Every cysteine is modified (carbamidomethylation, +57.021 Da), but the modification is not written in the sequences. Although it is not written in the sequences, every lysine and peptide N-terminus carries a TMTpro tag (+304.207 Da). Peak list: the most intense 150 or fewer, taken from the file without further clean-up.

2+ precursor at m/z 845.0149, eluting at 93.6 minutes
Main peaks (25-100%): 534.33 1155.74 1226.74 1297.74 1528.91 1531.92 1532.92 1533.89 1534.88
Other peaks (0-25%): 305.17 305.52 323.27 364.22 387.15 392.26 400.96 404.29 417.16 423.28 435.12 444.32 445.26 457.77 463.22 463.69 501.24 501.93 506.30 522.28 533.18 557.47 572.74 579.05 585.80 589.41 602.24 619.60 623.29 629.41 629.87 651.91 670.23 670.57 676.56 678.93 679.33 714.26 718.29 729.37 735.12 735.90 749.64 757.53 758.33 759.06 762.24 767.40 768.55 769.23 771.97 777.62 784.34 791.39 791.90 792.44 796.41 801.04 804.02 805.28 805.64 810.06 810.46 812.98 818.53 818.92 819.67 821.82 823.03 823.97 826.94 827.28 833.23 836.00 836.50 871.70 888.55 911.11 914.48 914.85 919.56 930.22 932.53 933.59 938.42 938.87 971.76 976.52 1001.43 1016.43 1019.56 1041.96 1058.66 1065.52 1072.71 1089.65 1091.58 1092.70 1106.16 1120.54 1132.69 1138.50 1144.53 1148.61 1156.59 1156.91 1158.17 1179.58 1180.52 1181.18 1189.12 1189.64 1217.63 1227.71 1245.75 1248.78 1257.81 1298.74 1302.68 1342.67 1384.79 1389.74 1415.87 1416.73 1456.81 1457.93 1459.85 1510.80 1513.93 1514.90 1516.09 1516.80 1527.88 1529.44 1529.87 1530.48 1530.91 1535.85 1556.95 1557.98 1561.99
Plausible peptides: {"SAAPSTLSLLGLVR": "99%"}
Elemental formula: C69[13C]7H134N18[15N]2O22
Calculated monoisotopic mass: 1688.0157 Da
Error: -0.3 ppm
Matched intensity: 41%
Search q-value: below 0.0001
Protein: Mini-circle protein (KY5_7013c, A0A291QJZ7)
Position in protein: 58-71
Neutral mass: 1688.015 Da
Fragment ions: 364.22 a1, 387.15 y3, 392.26 b1, 444.32 y4, 445.26 b2-H2O, 463.22 b2, 506.30 a3, 534.33 b3, 557.47 y5, 757.53 y7, 836.00 precursor-H2O++, 914.48 b7-H2O, 932.53 b7, 933.59 b7 13C, 971.76 y9, 1019.56 b8, 1058.66 y10, 1132.69 b9, 1155.74 y11, 1156.59 y11 13C, 1226.74 y12, 1245.75 b10, 1297.74 y13, 1298.74 y13 13C, 1302.68 b11, 1415.87 b12, 1416.73 b12 13C, 1514.90 b13, 1516.09 b13 13C

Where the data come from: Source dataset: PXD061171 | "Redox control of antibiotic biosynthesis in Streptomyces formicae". Sample from Streptomyces formicae. Sample details: material: whole-cell biomass; medium: SFM agar; time: 5 days growth. Protease for the digest: trypsin. For these measurements the instrument was Orbitrap Eclipse and fragmentation was done by CID. Expect fragment mass errors of up to 0.5 m/z.